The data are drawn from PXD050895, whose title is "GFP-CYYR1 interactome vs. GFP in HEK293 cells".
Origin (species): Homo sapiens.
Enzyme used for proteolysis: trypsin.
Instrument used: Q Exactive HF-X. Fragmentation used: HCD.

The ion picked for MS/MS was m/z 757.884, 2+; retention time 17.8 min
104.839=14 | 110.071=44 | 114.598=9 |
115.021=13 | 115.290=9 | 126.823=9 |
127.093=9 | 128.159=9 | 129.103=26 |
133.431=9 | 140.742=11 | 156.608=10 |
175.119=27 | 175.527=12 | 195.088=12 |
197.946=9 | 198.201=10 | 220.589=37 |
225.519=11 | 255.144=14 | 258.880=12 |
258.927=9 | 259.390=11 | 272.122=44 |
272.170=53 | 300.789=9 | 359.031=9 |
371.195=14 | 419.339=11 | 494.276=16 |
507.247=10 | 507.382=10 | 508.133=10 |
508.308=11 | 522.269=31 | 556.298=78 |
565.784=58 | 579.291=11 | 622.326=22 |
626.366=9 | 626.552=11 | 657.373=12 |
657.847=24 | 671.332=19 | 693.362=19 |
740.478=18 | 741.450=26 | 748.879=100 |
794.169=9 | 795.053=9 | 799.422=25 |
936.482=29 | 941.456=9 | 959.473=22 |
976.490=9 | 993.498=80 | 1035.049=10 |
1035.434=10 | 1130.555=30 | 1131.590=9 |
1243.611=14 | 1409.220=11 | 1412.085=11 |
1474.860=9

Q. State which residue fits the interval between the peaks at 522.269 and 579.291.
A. The match is glycine (G): gap 57.022, residue mass 57.021.

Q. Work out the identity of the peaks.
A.
  175.119 y1 +R
  272.170 y2 +P
  556.298 y4 +FH
  671.332 y5 +D
  799.422 y6 +K
  936.482 y7 +H
  993.498 y8 +G
  1130.555 y9 +H
  565.784 y9++
  622.326 y10++ +L
  657.847 y11++ +A
  693.362 y12++ +A
  272.122 b3 +EAA
  522.269 b5 +LH
  579.291 b6 +G
  959.473 b9 +HKD
  1243.611 b11 +FH
  255.144 y2-NH3
  976.490 y8-NH3
  941.456 b9-H2O
  494.276 a5
  748.879 prec-H2O++
  195.088 internal HG
  110.071 imm(H)

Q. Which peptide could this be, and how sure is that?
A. EAALHGHKDFHPR
Probability: 99%

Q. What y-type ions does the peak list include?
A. y1, y2, y4, y5, y6, y7, y8, y9, y10, y11 and y12.

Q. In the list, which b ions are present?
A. b3, b5, b6, b9 and b11.